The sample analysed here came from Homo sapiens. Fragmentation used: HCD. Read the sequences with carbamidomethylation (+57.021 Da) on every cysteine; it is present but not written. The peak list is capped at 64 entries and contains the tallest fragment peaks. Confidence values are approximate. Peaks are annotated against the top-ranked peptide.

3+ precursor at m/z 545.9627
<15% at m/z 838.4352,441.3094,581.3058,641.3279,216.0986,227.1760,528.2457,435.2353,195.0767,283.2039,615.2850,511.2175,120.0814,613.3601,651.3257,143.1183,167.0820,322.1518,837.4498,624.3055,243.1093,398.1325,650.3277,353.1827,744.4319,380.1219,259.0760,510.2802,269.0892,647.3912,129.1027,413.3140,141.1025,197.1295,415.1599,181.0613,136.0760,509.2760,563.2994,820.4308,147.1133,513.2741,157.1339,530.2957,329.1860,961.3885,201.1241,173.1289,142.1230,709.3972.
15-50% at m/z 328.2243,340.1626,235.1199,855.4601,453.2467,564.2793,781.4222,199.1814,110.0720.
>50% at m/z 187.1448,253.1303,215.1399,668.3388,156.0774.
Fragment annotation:
- a2, 187.14
- y2, 253.13
- b2, 215.14
- y6, 668.34
- y1, 156.08
- b3, 328.22
- y3, 340.16
- y2-H2O, 235.12
- b8, 855.46
- y4, 453.25
- y5-NH3, 564.28
- y7, 781.42
- internal LL-CO, 199.18
- immonium H, 110.07
- b8-NH3, 838.44
- b4, 441.31
- y5, 581.31
- internal SQ, 216.10
- internal LL, 227.18
- y4-H2O, 435.24
- b6, 613.36
- y3-H2O, 322.15
- b8-H2O, 837.45
- internal NQ, 243.11
- y6-H2O, 650.33
- a4, 413.31
- b2-H2O, 197.13
- internal GDNQ, 415.16
- y5-H2O, 563.30
- internal QLS, 329.19
- internal LS, 201.12
- internal LS-CO, 173.13
- b7-H2O, 709.40
Peptide: TLLLGDNQLSQLSPH (confidence 0.99)
Modifications: none
Elemental formula: C71H118N20O24
Theoretical neutral mass: 1634.8628 Da
Precursor error: +2.1 ppm
Neutral mass: 1634.866 Da
Order taken from the database: T1-L2, G5-D6, N7-Q8